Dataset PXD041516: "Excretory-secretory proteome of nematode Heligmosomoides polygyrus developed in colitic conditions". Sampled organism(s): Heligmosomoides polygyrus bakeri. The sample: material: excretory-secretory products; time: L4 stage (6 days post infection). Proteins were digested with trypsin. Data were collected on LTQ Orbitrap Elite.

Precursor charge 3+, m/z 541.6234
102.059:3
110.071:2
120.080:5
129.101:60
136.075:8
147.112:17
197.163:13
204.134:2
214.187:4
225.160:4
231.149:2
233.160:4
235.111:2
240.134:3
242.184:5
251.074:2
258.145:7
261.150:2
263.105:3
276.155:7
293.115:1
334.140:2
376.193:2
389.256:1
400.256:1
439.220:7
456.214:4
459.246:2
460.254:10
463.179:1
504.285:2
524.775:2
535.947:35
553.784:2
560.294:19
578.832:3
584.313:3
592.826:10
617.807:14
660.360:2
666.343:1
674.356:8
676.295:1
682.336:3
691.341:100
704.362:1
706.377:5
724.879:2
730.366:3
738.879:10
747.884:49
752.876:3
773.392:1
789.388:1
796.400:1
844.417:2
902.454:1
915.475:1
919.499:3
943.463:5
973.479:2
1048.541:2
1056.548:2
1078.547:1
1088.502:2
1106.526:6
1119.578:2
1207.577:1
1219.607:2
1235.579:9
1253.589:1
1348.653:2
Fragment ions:
  147.112 y1
  276.155 y2
  439.220 y3
  706.377 y6
  919.499 y8
  460.254 y8++
  1048.541 y9
  524.775 y9++
  1119.578 y10
  560.294 y10++
  617.807 y11++
  691.341 y12++
  747.884 y13++
  242.184 b2
  389.256 b3
  504.285 b4
  704.362 b6
  459.246 b8++
  592.826 b11++
  674.356 b12++
  738.879 b13++
  129.101 y1-H2O
  258.145 y2-H2O
  682.336 y12-H2O++
  225.160 b2-NH3
  584.313 b11-NH3++
  730.366 b13-NH3++
  535.947 parent-NH3+++
  263.105 int FD
  293.115 int YE
  334.140 int FDA
  463.179 int FDAE
  120.080 imm(F)
  136.075 imm(Y)
Suggested sequence: KIFDAEGRPAVYEK (0.99)
Modified residues: none
Chemical formula: C74H115N19O22
Calculated mass: 1621.8464 Da
Error: +1.2 ppm
Share of listed intensity explained: 80%
Cleavages seen: 10 of 13
Organism: Heligmosomoides polygyrus